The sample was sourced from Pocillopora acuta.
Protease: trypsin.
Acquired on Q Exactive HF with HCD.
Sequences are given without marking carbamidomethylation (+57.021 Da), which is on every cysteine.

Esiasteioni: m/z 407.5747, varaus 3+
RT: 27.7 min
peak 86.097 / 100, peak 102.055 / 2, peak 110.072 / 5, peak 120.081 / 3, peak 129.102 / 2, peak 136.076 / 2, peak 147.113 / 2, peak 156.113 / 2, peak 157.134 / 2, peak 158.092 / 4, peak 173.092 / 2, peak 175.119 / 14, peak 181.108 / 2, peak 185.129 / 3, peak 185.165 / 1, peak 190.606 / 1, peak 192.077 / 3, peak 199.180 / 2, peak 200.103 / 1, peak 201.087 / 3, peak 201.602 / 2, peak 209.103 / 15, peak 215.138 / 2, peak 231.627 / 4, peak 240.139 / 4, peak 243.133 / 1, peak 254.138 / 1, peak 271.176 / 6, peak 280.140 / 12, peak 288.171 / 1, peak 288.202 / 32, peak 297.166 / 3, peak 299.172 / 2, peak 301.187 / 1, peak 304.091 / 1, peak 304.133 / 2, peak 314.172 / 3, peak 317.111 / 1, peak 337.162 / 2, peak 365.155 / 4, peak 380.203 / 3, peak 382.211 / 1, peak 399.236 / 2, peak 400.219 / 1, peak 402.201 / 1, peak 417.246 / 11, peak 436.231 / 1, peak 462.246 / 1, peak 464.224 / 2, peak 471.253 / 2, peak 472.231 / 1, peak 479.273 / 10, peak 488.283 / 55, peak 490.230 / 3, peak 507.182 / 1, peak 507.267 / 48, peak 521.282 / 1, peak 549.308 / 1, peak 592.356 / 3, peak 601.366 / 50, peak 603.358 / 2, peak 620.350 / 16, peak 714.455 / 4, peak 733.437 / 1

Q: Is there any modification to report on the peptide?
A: No.

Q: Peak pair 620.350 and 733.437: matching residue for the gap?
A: Difference 113.087, in line with leucine or isoleucine (L/I) (residue mass 113.084).

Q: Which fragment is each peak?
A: 175.119 y(1) | 288.202 y(2) | 417.246 y(3) | 488.283 y(4) | 601.366 y(5) | 301.187 y(5)^2 | 714.455 y(6) | 209.103 b(2) | 280.140 b(3) | 507.267 b(5) | 254.138 b(5)^2 | 620.350 b(6) | 733.437 b(7) | 158.092 y(1)-NH3 | 271.176 y(2)-NH3 | 399.236 y(3)-H2O | 400.219 y(3)-NH3 | 471.253 y(4)-NH3 | 181.108 a(2) | 479.273 a(5) | 592.356 a(6) | 157.134 internal IA-CO | 173.092 internal AE-CO | 185.129 internal IA | 200.103 internal AQ | 201.087 internal AE | 215.138 internal EI-CO | 243.133 internal EI | 299.172 internal AQV | 314.172 internal IAE | 337.162 internal HAQ | 436.231 internal HAQV | 86.097 immonium L/I | 102.055 immonium E | 110.072 immonium H

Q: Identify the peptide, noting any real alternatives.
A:
* AHAQVLIAEIR: 99%